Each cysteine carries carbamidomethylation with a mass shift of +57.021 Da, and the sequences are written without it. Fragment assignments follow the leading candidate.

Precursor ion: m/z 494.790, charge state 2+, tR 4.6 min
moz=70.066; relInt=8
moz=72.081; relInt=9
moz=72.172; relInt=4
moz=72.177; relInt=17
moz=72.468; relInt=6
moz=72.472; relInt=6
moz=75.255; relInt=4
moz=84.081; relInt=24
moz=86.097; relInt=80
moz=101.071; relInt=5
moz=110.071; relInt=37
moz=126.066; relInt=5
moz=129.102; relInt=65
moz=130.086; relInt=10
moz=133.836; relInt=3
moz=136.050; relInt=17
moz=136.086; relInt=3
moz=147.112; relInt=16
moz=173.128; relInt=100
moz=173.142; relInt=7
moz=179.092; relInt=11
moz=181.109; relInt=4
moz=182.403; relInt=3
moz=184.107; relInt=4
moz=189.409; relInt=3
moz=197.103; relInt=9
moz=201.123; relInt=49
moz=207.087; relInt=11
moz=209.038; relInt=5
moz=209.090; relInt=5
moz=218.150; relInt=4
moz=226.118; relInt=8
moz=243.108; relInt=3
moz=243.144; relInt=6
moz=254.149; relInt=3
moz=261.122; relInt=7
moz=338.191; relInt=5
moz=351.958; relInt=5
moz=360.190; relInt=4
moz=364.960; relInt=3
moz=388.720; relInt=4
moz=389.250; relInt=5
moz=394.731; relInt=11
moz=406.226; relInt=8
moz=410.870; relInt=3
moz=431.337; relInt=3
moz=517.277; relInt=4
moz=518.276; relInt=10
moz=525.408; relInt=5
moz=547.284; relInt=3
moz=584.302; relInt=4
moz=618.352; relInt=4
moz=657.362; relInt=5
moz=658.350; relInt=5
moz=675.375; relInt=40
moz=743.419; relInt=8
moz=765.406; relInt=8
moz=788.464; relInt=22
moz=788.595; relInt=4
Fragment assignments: 147.112 y(1) +K; 389.250 y(3) +NK; 618.352 y(5) +TQ; 675.375 y(6) +G; 338.191 y(6)^2; 788.464 y(7) +I; 394.731 y(7)^2; 201.123 b(2) +SL; 129.102 y(1)-H2O; 130.086 y(1)-NH3; 657.362 y(6)-H2O; 658.350 y(6)-NH3; 173.128 a(2); 243.108 internal QN; 243.144 internal NK; 84.081 Imm-K-NH3; 86.097 Imm-L/I; 101.071 Imm-Q
Match: SLIGTQNKK
Est. probability: 99%
Elemental formula: C42H77N13O14 | Calculated mass: 987.5713 Da | Intensity explained: 62% | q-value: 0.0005 | From protein: Pyruvate:ferredoxin oxidoreductase alpha subunit (porA, A0A0K2G8Q9) | Residues: 6-14 | Organism: Nitrospira moscoviensis | Measured neutral mass: 987.565 Da

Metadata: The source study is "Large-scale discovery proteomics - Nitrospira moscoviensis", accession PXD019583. The sample was prepared from Nitrospira moscoviensis. Sample details: run type: fraction series; strain: M-1; genome: NZ_CP011801.1; material: cells; medium: NOB mineral salts medium with nitrite; setting: membrane bioreactor, steady state; extract: soluble protein fraction, high pH reversed-phase fractionated; fraction: high pH fraction 3. Proteolysis was carried out with trypsin. MS/MS acquired on Q Exactive.